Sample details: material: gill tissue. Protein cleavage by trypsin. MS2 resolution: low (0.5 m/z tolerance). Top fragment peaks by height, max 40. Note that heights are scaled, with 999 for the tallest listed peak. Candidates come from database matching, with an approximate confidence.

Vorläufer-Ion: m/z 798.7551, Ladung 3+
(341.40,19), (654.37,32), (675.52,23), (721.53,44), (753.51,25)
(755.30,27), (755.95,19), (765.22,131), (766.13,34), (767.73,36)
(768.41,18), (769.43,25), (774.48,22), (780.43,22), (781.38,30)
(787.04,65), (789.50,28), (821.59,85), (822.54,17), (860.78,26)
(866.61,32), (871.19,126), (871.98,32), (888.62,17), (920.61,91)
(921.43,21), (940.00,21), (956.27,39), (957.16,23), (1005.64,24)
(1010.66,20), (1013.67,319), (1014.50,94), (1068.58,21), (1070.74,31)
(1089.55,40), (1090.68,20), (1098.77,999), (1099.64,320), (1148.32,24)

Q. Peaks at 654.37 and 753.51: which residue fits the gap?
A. The gap amounts to 99.14; the matching residue is valine (V) at residue mass 99.07.

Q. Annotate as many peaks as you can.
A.
m/z 654.37: b7
m/z 675.52: y6
m/z 721.53: y13++
m/z 753.51: b8
m/z 765.22: y14++
m/z 821.59: y15++
m/z 860.78: b17++
m/z 866.61: b9
m/z 871.19: y16++
m/z 920.61: y17++
m/z 956.27: y18++
m/z 1013.67: y19++
m/z 1098.77: y21++
m/z 1148.32: y22++

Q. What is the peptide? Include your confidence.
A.
- VVGIDAVVLSTQHDGDITQADLK	0.99

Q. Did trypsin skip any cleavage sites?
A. Missed cleavages: none.

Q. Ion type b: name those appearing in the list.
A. b7, b8, b9 and b17.

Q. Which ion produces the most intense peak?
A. At m/z 1098.77: y21++, corresponding to the last 21 residues (GIDAVVLSTQHDGDITQADLK), charge 2+.